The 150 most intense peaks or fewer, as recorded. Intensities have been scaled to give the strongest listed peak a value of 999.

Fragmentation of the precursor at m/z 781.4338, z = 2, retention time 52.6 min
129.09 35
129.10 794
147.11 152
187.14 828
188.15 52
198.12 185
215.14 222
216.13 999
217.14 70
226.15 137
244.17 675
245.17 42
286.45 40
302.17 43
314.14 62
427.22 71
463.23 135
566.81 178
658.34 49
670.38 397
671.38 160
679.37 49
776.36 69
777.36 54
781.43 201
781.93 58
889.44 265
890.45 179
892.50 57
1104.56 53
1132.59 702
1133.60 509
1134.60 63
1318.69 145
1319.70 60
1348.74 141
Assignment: TISKPVEHPSELPK
ID confidence: highly likely
Modifications: none; Chemical formula: C70H116N18O22; Share of listed intensity explained: 87%; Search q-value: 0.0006; Stretches of unproven order: T1-I2, P5-H8, P9-L12
Marked peaks: 147.11 is y1; 244.17 is y2; 670.38 is y6; 1132.59 is y10; 566.81 is y10++; 215.14 is b2; 302.17 is b3; 1318.69 is b12; 129.10 is y1-H2O; 226.15 is y2-H2O; 187.14 is a2; 781.43 is prec++; 198.12 is int. SK-H2O; 216.13 is int. SK; 314.14 is int. PSE; 427.22 is int. PSEL; 463.23 is int. PVEH; 188.15 is a2 iso1; 217.14 is int. SK iso1; 245.17 is y2 iso1; 671.38 is y6 iso1; 781.93 is prec++ iso1; 1133.60 is y10 iso1; 1134.60 is y10 iso2; 1319.70 is b12 iso1

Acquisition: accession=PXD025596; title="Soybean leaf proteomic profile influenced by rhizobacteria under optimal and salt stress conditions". The analysed material came from Glycine max. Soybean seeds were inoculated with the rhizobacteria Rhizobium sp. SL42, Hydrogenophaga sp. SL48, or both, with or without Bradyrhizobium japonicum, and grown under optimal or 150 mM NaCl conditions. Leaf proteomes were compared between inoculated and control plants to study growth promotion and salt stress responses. The proteins had been digested by trypsin. MS instrument: Q Exactive HF.